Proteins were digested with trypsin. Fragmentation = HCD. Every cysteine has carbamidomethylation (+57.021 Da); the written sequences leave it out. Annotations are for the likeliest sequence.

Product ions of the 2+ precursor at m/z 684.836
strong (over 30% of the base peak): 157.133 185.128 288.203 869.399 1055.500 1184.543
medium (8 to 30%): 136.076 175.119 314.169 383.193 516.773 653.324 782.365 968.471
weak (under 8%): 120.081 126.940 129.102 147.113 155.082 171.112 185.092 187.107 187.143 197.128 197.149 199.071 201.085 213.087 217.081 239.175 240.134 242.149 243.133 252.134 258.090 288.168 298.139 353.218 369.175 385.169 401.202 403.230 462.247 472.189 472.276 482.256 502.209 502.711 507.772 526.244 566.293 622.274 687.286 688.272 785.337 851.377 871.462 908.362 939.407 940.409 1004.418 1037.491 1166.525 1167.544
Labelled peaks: 175.119 [y1 +R] | 288.203 [y2 +L] | 403.230 [y3 +D] | 566.293 [y4 +Y] | 653.324 [y5 +S] | 782.365 [y6 +E] | 869.399 [y7 +S] | 968.471 [y8 +V] | 1055.500 [y9 +S] | 1184.543 [y10 +E] | 185.128 [b2 +AL] | 314.169 [b3 +E] | 401.202 [b4 +S] | 1037.491 [y9-18] | 1166.525 [y10-18] | 383.193 [b4-18] | 482.256 [b5-18] | 157.133 [a2] | 187.107 [internal SV] | 199.071 [internal ES-18] | 217.081 [internal ES] | 243.133 [internal LE] | 136.076 [imm. Y]
Top candidate: ALESVSESYDLR 0.99
Modifications: none
Calculated monoisotopic mass: 1367.6569 Da
Cleavages seen: 10 of 11
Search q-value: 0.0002
Residues the ladder does not order: A1-L2